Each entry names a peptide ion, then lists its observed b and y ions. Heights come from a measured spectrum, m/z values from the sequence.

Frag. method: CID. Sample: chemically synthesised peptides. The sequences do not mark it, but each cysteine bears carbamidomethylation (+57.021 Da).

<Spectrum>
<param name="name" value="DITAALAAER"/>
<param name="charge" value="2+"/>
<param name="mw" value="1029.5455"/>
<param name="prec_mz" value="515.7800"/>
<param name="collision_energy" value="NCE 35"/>
<mz>175.1190 229.1183 280.1635 304.1616 330.1660 351.2007 375.1987 401.7245 446.2358 458.2665 472.2402 559.3198 585.3243 630.3569 656.3614 701.3940 727.3985 802.4418 856.4411 915.5258</mz>
<rel>54 250 1 295 152 1 609 339 761 22 406 567 536 527 545 280 263 1000 100 1</rel>
<annotation>"y1" "b2" "y5^2" "y2" "b3" "y7^2" "y3" "y8^2" "y4" "y9^2" "b5" "y5" "b6" "y6" "b7" "y7" "b8" "y8" "b9" "y9"</annotation>
</Spectrum>

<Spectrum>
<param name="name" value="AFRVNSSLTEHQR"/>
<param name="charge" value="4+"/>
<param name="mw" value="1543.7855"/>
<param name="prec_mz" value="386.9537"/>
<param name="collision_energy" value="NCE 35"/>
<mz>147.4170 152.0924 175.1190 188.1106 190.4312 219.1128 220.6219 224.1138 237.6448 261.8084 285.1432 290.8191 294.6663 303.1775 319.8298 335.6670 338.1823 357.8441 375.2139 381.6983 390.8669 392.2090 435.7250 438.2403 440.2365 457.5652 474.2823 479.2411 491.9234 536.2625 569.2791 585.7968 588.3253 670.3267 675.3573 762.3893 783.4108 870.4428 875.4734 957.4749</mz>
<rel>8 3 43 24 3 94 48 81 20 13 27 25 93 39 33 156 40 28 71 15 3 134 267 37 80 14 65 426 1000 52 26 41 42 27 13 6 2 1 1 1</rel>
<annotation>"y3^3" "y2^2" "y1" "b3^2" "y4^3" "b2" "y3^2" "y5^3" "b4^2" "y6^3" "y4^2" "y7^3" "b5^2" "y2" "y8^3" "y5^2" "b6^2" "y9^3" "b3" "b7^2" "y10^3" "y6^2" "y7^2" "b8^2" "y3" "b12^3" "b4" "y8^2" "y12^3" "y9^2" "y4" "y10^2" "b5" "y5" "b6" "b7" "y6" "y7" "b8" "y8"</annotation>
</Spectrum>

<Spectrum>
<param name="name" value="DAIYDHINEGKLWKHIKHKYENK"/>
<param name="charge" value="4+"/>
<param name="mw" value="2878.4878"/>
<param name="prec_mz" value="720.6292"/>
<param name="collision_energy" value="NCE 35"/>
<mz>261.1557 277.1345 300.1554 316.1750 341.1819 390.1983 399.5560 409.7114 414.6980 442.2543 457.2297 463.2187 473.7589 504.2808 519.2562 530.3009 536.2407 541.9755 553.2617 578.2457 584.6738 598.8304 603.6809 628.7990 645.3355 662.8779 681.3566 684.7094 685.3409 688.0338 715.3046 722.4041 755.9175 768.0905 776.4185 778.3806 806.4327 812.4595 818.4155 828.3887 842.4281 860.7872 876.5070 905.0178 910.9576 911.8014 942.4316 946.5105 967.4996 969.5391 1026.5605 1031.5471 1059.5946 1071.4741 1083.1025 1128.4956 1151.6320 1164.1240 1196.6534 1209.1455 1256.5906 1324.7484 1369.6747 1683.8489 1820.9078</mz>
<rel>27 3 51 1 5 5 1 23 1 3 2 8 7 3 1 30 16 34 38 9 12 92 164 12 14 29 36 40 60 114 3 1 87 229 25 18 101 187 172 23 54 1000 15 45 9 84 20 37 29 21 63 46 11 60 40 14 5 1 17 6 15 1 2 1 1</rel>
<annotation>"y2" "y4^2" "b3" "y7^3" "y5^2" "y3" "y9^3" "y6^2" "b7^2" "y10^3" "b12^3" "b4" "y7^2" "y11^3" "b13^3" "y8^2" "b9^2" "y12^3" "y4" "b5" "y13^3" "y9^2" "y14^3" "b11^2" "b16^3" "y10^2" "y5" "y16^3" "b12^2" "b17^3" "b6" "y17^3" "y11^2" "y18^3" "b19^3" "b13^2" "y19^3" "y12^2" "y6" "b7" "b14^2" "y20^3" "y13^2" "y14^2" "b15^2" "b22^3" "b8" "y7" "b16^2" "y15^2" "y16^2" "b17^2" "y8" "b9" "y17^2" "b10" "y18^2" "b19^2" "y9" "y19^2" "b11" "y10" "b12" "b14" "b15"</annotation>
</Spectrum>

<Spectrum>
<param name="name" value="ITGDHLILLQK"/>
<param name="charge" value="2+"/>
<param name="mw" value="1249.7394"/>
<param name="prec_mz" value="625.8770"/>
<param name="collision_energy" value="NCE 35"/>
<mz>215.1390 272.1605 275.1714 307.7154 319.1689 364.2574 387.1874 388.2554 432.2529 432.7869 488.7949 490.3004 501.3395 518.8111 524.2463 552.8242 569.3350 614.4236 637.3304 727.5076 750.4145 863.4985 864.5665 976.5826 979.5935 1036.6150 1104.6411 1137.6626</mz>
<rel>36 2 67 2 2 8 48 146 11 182 19 43 348 542 149 21 1000 267 181 262 330 379 364 317 39 371 218 54</rel>
<annotation>"b2" "b3" "y2" "y5^2" "b6^2" "y6^2" "b4" "y3" "b8^2" "y7^2" "b9^2" "y8^2" "y4" "y9^2" "b5" "b10^2" "y10^2" "y5" "b6" "y6" "b7" "b8" "y7" "b9" "y8" "y9" "b10" "y10"</annotation>
</Spectrum>

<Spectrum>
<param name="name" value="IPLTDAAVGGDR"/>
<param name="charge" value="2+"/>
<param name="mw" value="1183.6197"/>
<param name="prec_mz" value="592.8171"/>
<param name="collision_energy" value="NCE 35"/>
<mz>175.1190 211.1441 290.1459 323.1694 324.2282 347.1674 404.1888 425.2758 431.2067 487.7487 503.2572 536.2751 540.3028 574.2944 611.3399 645.3315 682.3770 760.3584 781.4454 838.4669 861.4061 895.4883 974.4902 1010.5153 1071.5430</mz>
<rel>11 72 6 1 37 29 152 42 8 11 105 1000 81 210 32 138 33 170 62 15 314 3 224 35 57</rel>
<annotation>"y1" "b2" "y2" "y7^2" "b3" "y3" "y4" "b4" "y9^2" "y10^2" "y5" "y11^2" "b5" "y6" "b6" "y7" "b7" "y8" "b8" "b9" "y9" "b10" "y10" "b11" "y11"</annotation>
</Spectrum>

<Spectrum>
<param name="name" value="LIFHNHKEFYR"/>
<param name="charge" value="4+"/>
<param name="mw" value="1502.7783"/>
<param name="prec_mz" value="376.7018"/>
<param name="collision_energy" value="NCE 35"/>
<mz>175.1190 227.1754 248.1343 254.8064 256.1550 293.8206 297.5047 313.1765 331.8349 338.1823 340.5189 371.6978 381.7059 389.5417 426.5440 440.2272 443.8961 445.7534 464.2387 485.2507 497.2487 510.2747 511.3027 565.7781 614.2933 625.3456 639.3123 695.8544 742.3882</mz>
<rel>2 41 1 1 4 2 1 1 8 4 2 3 1 5 1000 8 1 3 322 5 17 1 1 18 9 1 2 1 1</rel>
<annotation>"y1" "b2" "y5^3" "b6^3" "b4^2" "y6^3" "b7^3" "b5^2" "y7^3" "y2" "b8^3" "y5^2" "b6^2" "b9^3" "y9^3" "y6^2" "b10^3" "b7^2" "y10^3" "y3" "y7^2" "b8^2" "b4" "y8^2" "y4" "b5" "y9^2" "y10^2" "y5"</annotation>
</Spectrum>

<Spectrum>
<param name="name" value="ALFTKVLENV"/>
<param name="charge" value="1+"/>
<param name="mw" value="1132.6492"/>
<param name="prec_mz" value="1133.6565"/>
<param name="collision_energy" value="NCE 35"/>
<mz>332.1969 361.1718 433.2445 474.2558 561.3395 573.3243 660.4079 701.4192 773.4920 802.4669 902.5346 949.5353 1016.5775 1062.6194</mz>
<rel>11 7 80 6 124 22 596 103 499 127 1000 124 398 12</rel>
<annotation>"b3" "y3" "b4" "y4" "b5" "y5" "b6" "y6" "b7" "y7" "b8" "y8" "b9" "y9"</annotation>
</Spectrum>

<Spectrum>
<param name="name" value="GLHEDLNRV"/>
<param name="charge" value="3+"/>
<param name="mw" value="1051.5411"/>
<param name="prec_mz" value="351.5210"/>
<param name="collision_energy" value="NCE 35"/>
<mz>118.0863 154.5895 171.1128 194.6188 219.1108 251.1608 274.1874 276.6243 308.1717 333.1663 373.1956 388.2303 390.1878 437.2143 441.7250 468.2383 498.2671 501.3144 552.2413 616.3413 665.3253 745.3839</mz>
<rel>16 2 21 31 3 97 250 89 27 406 9 1000 45 17 185 178 22 73 134 3 22 1</rel>
<annotation>"y1" "b3^2" "b2" "y3^2" "b4^2" "y4^2" "y2" "b5^2" "b3" "b6^2" "y6^2" "y3" "b7^2" "b4" "y7^2" "b8^2" "y8^2" "y4" "b5" "y5" "b6" "y6"</annotation>
</Spectrum>

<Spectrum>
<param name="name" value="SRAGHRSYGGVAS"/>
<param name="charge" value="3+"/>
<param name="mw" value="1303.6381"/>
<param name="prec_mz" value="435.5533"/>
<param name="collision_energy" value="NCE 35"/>
<mz>177.0870 244.1404 255.1326 276.1554 315.1775 333.1768 333.1831 372.1990 376.6992 390.1983 458.2308 486.7415 495.7412 509.2579 515.2523 531.2598 553.2617 564.7865 600.3051 609.3104 640.2937 665.3590 752.3911 796.3948</mz>
<rel>80 1 3 2 1 5 5 2 82 2 9 9 1 1 74 1 5 1000 976 14 1 1 1 1</rel>
<annotation>"y2" "b2" "b5^2" "y3" "b3" "y4" "b6^2" "b4" "b7^2" "y5" "b8^2" "b9^2" "y10^2" "b5" "b10^2" "y11^2" "y6" "b11^2" "b12^2" "y12^2" "y7" "b6" "b7" "y8"</annotation>
</Spectrum>

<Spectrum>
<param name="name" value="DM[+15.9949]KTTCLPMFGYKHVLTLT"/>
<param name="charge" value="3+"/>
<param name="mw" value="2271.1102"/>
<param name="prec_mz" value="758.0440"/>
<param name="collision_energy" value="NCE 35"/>
<mz>233.1496 263.0696 297.1336 334.1973 342.2080 377.1489 391.1646 406.2554 433.6910 447.2813 482.2173 492.2122 516.2979 546.3497 547.7376 589.8320 593.2599 621.2718 649.7825 655.3523 683.4086 703.8787 731.3142 753.2906 760.4207 795.3617 811.5036 840.4360 863.8911 866.3746 890.9598 913.4254 941.4837 963.4274 969.9673 974.5670 1005.5312 1020.4912 1031.5884 1077.0332 1094.4679 1178.6569 1241.5363 1298.5577 1309.6973 1406.7501 1461.6211 1589.7161 1679.8647 1881.9601</mz>
<rel>51 50 20 47 121 75 47 7 107 84 138 67 92 70 130 94 64 245 230 53 168 573 732 1 3 31 106 87 94 361 140 576 363 146 1000 81 414 669 243 147 126 95 42 52 24 37 14 8 2 3</rel>
<annotation>"y2" "b2" "b5^2" "y3" "y6^2" "b6^2" "b3" "y7^2" "b7^2" "y4" "b8^2" "b4" "y9^2" "y5" "b9^2" "y10^2" "b5" "b10^2" "b11^2" "y11^2" "y6" "y12^2" "b12^2" "b6" "y13^2" "b13^2" "y7" "y14^2" "b14^2" "b7" "y15^2" "b15^2" "y16^2" "b8" "b16^2" "y8" "y17^2" "b17^2" "y9" "b18^2" "b9" "y10" "b10" "b11" "y11" "y12" "b12" "b13" "y14" "y16"</annotation>
</Spectrum>